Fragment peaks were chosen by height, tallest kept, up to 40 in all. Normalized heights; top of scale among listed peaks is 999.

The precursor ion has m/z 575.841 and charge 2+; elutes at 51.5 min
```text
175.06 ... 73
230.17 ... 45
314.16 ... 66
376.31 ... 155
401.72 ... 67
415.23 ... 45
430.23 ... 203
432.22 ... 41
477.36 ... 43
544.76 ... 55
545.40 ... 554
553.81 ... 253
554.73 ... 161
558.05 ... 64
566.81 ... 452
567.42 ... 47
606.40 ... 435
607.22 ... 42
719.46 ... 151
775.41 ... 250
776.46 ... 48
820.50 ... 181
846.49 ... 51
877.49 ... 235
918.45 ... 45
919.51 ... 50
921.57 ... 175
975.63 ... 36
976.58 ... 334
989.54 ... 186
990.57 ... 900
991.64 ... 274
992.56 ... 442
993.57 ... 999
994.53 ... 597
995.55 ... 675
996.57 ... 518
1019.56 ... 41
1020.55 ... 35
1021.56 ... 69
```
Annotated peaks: y1 +R (175.06), y4 +TGV (432.22), y5 +L (545.40), y7 +TE (775.41), b1 +[TMTpro]-A (376.31), b2 +T (477.36), b3 +E (606.40), b4 +L (719.46), b5 +T (820.50), b6 +G (877.49), b7 +V (976.58), y3-NH3 (314.16), y4-NH3 (415.23), prec-H2O 2+ (566.81), b3 isotope (607.22), y7 isotope (776.46)
Proposed sequence: [TMTpro]-ATELTGVR
Match confidence: 99%
Monoisotopic mass: 1149.6678 Da
Matched intensity: 34%
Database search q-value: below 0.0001
Taxon: Streptomyces formicae

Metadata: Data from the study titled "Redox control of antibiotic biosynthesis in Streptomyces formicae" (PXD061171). The sample under study is from Streptomyces formicae. Experimental condition: material: whole-cell biomass; medium: SFM agar; time: 5 days growth. For digestion, trypsin was used. Instrument and fragmentation method: Orbitrap Eclipse, CID. Expect fragment mass errors of up to 0.5 m/z.